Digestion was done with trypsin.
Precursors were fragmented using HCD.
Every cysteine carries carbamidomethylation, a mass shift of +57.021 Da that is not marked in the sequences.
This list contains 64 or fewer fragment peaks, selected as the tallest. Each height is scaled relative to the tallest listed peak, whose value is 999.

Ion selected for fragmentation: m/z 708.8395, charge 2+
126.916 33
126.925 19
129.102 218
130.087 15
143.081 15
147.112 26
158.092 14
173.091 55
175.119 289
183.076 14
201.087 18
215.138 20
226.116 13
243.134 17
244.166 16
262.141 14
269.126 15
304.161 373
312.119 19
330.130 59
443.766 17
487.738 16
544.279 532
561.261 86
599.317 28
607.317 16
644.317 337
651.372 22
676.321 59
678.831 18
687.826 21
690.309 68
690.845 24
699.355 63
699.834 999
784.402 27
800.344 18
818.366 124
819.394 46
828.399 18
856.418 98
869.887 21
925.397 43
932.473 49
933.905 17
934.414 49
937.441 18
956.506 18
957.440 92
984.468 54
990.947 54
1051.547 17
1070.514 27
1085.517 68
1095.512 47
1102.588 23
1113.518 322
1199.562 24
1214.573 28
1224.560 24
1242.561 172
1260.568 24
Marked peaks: 699.834 precursor-H2O++ | 544.279 y8++ | 304.161 y2 | 644.317 y10++ | 1113.518 b9 | 175.119 y1 | 1242.561 b10 | 818.366 y6 | 856.418 b7 | 957.440 y7-NH3 | 561.261 y4 | 690.309 y5 | 1085.517 a9 | 330.130 b3 | 173.091 a2 | 984.468 b8 | 1095.512 b9-H2O | 1214.573 a10 | 599.317 b5 | 1070.514 y8-NH3 | 1224.560 b10-H2O | 1199.562 y9-NH3 | 215.138 EI-CO internal | 312.119 b3-H2O | 201.087 b2 | 243.134 EI internal | 487.738 y7++ | 158.092 y1-NH3 | 183.076 b2-H2O
Matches:
- EAEIRQEQEER 99%
Calculated monoisotopic mass: 1415.6641 Da
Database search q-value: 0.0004
Taxon: Stylophora pistillata
Stretches of unproven order: none